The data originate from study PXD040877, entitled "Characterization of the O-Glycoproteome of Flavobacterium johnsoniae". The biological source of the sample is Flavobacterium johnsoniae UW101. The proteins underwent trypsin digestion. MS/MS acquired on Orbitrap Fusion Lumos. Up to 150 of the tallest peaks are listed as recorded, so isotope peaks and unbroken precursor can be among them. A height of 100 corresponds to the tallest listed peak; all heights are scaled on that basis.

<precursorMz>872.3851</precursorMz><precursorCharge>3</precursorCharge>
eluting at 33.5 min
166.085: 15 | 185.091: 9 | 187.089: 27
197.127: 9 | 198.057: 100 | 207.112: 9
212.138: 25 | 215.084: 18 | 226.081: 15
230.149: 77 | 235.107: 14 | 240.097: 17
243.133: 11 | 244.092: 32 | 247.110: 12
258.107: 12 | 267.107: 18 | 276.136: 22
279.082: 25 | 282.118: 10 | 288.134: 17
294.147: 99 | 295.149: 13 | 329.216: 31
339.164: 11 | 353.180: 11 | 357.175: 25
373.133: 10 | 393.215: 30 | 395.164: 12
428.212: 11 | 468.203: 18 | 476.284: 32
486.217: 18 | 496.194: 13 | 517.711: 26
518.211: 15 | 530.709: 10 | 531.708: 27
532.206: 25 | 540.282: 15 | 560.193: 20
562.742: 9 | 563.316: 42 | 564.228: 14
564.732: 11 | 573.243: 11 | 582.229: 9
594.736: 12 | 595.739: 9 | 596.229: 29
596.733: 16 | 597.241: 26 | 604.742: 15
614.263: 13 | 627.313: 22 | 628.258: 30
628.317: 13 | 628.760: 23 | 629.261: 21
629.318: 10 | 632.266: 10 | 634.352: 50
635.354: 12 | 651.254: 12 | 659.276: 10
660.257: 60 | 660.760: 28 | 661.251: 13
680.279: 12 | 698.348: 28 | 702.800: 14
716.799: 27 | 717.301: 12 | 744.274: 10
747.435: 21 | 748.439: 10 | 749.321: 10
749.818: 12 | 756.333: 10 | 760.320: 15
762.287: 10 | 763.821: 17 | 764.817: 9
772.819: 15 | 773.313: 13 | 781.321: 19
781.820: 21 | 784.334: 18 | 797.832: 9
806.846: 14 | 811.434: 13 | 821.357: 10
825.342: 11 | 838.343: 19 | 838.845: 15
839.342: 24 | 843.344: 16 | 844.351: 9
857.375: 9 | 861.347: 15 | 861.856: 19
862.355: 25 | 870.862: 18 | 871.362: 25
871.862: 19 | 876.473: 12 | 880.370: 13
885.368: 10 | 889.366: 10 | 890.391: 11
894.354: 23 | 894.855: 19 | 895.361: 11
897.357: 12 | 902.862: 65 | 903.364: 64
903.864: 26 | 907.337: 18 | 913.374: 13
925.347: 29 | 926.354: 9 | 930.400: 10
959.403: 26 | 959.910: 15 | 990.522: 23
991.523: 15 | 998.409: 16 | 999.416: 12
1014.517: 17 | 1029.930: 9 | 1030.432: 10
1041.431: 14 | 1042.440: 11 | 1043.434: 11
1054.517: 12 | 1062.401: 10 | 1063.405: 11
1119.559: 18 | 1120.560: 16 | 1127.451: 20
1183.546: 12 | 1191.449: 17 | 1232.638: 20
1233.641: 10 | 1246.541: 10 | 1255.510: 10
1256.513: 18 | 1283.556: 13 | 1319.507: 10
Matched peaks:
294.147	y2
230.149	y2-CH4SO
902.862	b15++
903.364	b15++ iso1
660.257	b11++
634.352	y6-CH4SO
563.316	y5-CH4SO
476.284	y4-CH4SO
329.216	y3-CH4SO
393.215	y3
596.229	b10++
925.347	b8
660.760	b11++ iso1
698.348	y6
531.708	b9++
716.799	b12++
959.403	b16++
597.241	b6-CH4SO
903.864	b15++ iso2
532.206	b9++ iso1
357.175	int LEN
279.082	b2
839.342	b14++ iso2
894.354	b15-NH3++
990.522	y9-CH4SO
627.313	y5
276.136	y2-H2O
781.820	b13++ iso1
747.435	y7-CH4SO
1127.451	b10-CH4SO
560.193	b5
1232.638	y11-CH4SO
781.321	b13++
894.855	b15-NH3++ iso1
838.343	b14++
486.217	int LENE
907.337	b8-H2O
1119.559	y10-CH4SO
215.084	b2-CH4SO
1191.449	b10
596.733	b10++ iso1
1120.560	y10-CH4SO iso1
998.409	b9-CH4SO
861.347	b8-CH4SO
838.845	b14++ iso1
991.523	y9-CH4SO iso1
959.910	b16++ iso1
540.282	y4
628.317	y5 iso1
295.149	y2 iso1
496.194	b5-CH4SO
811.434	y7
999.416	b9-CH4SO iso1
651.254	b11-H2O++
876.473	y8-CH4SO
717.301	b12++ iso1
635.354	y6-CH4SO iso1
1054.517	y9
897.357	a8
395.164	int HEQ
895.361	b15-NH3++ iso2
428.212	int NELA
1063.405	b9 iso1
339.164	int LEN-H2O
629.318	y5 iso2
1233.641	y11-CH4SO iso1
748.439	y7-CH4SO iso1
744.274	b7-H2O
1062.401	b9
373.133	int ENE
1319.507	b11
762.287	b7
1030.432	b18-NH3++ iso1
1255.510	b11-CH4SO
282.118	int SGH
1029.930	b18-NH3++
926.354	b8 iso1
Proposed peptide: M(+15.99)MSGHTTYHEQLENELASFVM(+15.99)K
Reliability: 0.70
Not ruled out: MM(+15.99)SGHTTYHEQLENELASFVM(+15.99)K (0.30)
Localization is not certain.
Protein match: 8-amino-7-oxononanoate synthase (Fjoh_2419, A5FH75); Protein positions: 85-106; Taxon: Flavobacterium johnsoniae